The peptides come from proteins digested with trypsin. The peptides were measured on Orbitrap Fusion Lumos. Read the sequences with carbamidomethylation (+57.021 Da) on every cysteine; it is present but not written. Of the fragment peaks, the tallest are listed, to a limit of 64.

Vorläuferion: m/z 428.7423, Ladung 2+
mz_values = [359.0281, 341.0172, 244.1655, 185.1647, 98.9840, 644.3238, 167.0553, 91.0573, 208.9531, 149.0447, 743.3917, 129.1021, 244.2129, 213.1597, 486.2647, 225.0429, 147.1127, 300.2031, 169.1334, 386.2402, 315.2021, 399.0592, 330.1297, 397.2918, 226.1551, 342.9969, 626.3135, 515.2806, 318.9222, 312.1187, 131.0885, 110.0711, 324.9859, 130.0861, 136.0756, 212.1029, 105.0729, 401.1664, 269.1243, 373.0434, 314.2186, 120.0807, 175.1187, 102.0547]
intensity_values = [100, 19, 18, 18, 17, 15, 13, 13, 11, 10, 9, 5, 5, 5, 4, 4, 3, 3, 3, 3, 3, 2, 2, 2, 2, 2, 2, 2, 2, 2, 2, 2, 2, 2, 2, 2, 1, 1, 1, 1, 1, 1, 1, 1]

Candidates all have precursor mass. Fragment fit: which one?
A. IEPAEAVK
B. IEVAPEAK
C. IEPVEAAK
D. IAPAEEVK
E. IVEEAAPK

E fits best. Ion matches (b and y): 2 for A, 3 for B, 2 for C, 2 for D and 8 for E.

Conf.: 0.99
Ion assignments:
| m/z | ion |
|---|---|
| 102.0547 | E immonium |
| 129.1021 | y(1)-18 |
| 130.0861 | y(1)-17 |
| 147.1127 | y(1) |
| 185.1647 | a(2) |
| 213.1597 | b(2) |
| 226.1551 | y(2)-18 |
| 244.1655 | y(2) |
| 312.1187 | internal-EEA-18 |
| 315.2021 | y(3) |
| 330.1297 | internal-EEA |
| 386.2402 | y(4) |
| 401.1664 | internal-EEAA |
| 515.2806 | y(5) |
| 626.3135 | y(6)-18 |
| 644.3238 | y(6) |
| 743.3917 | y(7) |